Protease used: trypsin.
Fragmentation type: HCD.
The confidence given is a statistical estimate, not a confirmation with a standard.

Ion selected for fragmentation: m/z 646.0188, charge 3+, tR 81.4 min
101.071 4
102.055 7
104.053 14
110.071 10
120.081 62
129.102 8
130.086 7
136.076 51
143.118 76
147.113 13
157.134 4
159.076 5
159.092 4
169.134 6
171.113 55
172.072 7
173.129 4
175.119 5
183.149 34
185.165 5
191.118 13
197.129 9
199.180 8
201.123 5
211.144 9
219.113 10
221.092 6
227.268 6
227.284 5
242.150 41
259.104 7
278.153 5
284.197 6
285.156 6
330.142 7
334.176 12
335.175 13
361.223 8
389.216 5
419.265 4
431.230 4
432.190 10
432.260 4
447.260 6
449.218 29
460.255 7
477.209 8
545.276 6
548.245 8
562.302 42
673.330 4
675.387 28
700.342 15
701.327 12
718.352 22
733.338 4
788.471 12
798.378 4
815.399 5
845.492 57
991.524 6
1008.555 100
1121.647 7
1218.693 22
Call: GLAFASGNPIYGLILNGMK
Certainty: 0.50
Other possibilities: GLAFASGNPIYGLIINGMK 0.50
Mass alone cannot separate the I and L versions.
Neutral mass: 1935.035 Da
Matched peaks for the leading candidate:
| m/z | ion |
|---|---|
| 147.113 | y1 |
| 278.153 | y2 |
| 335.175 | y3 |
| 449.218 | y4 |
| 562.302 | y5 |
| 675.387 | y6 |
| 788.471 | y7 |
| 845.492 | y8 |
| 1008.555 | y9 |
| 1121.647 | y10 |
| 1218.693 | y11 |
| 171.113 | b2 |
| 242.150 | b3 |
| 389.216 | b4 |
| 460.255 | b5 |
| 718.352 | b8 |
| 815.399 | b9 |
| 129.102 | y1-18 |
| 130.086 | y1-17 |
| 432.190 | y4-17 |
| 545.276 | y5-17 |
| 991.524 | y9-17 |
| 700.342 | b8-18 |
| 701.327 | b8-17 |
| 798.378 | b9-17 |
| 143.118 | a2 |
| 361.223 | a4 |
| 432.260 | a5 |
| 159.076 | internal AS |
| 172.072 | internal GN |
| 183.149 | internal PI-28 |
| 191.118 | internal AF-28 |
| 211.144 | internal PI |
| 219.113 | internal AF |
| 221.092 | internal YG |
| 259.104 | internal SGN |
| 284.197 | internal GLI |
| 285.156 | internal LNG |
| 330.142 | internal ASGN |
| 334.176 | internal IYG |
| 431.230 | internal PIYG |
| 447.260 | internal IYGL |
| 104.053 | Imm-M |
| 120.081 | Imm-F |
| 136.076 | Imm-Y |